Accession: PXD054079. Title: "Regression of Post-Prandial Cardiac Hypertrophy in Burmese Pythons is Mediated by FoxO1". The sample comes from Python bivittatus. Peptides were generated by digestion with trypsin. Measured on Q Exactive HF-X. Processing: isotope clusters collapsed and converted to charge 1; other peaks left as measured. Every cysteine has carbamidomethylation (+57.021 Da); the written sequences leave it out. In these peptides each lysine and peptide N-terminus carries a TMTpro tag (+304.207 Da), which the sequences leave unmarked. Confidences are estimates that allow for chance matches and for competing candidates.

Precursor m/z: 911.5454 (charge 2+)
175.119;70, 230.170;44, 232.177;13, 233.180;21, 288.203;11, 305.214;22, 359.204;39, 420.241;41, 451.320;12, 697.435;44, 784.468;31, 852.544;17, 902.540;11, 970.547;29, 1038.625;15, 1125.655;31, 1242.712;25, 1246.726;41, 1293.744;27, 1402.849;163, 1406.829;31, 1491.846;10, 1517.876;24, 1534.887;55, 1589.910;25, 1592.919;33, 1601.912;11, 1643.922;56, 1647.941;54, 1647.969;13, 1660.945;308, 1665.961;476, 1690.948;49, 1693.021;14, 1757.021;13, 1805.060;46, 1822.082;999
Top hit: DKWSPALQIR
Estimated confidence: firm, 99%
Theoretical neutral mass: 1821.0758 Da
Error: +0.2 ppm
Intensity explained: 55%
From protein: Ubiquitin-conjugating enzyme E2 N (UBE2N, A0A9F2R4B9)
Residues: 93-102
Species: Python bivittatus
Peak identities:
175.119;70 y1, 230.170;44 none, 232.177;13 none, 233.180;21 none, 288.203;11 y2, 305.214;22 cleaved tag, 359.204;39 none, 420.241;41 b1, 451.320;12 none, 697.435;44 y6, 784.468;31 y7, 852.544;17 b2, 902.540;11 precursor-H2O 2+, 970.547;29 y8, 1038.625;15 b3, 1125.655;31 b4, 1242.712;25 none, 1246.726;41 none, 1293.744;27 b6, 1402.849;163 y9, 1406.829;31 b7, 1491.846;10 none, 1517.876;24 none, 1534.887;55 b8, 1589.910;25 none, 1592.919;33 none, 1601.912;11 none, 1643.922;56 none, 1647.941;54 none, 1647.969;13 b9, 1660.945;308 none, 1665.961;476 none, 1690.948;49 none, 1693.021;14 none, 1757.021;13 none, 1805.060;46 none, 1822.082;999 precursor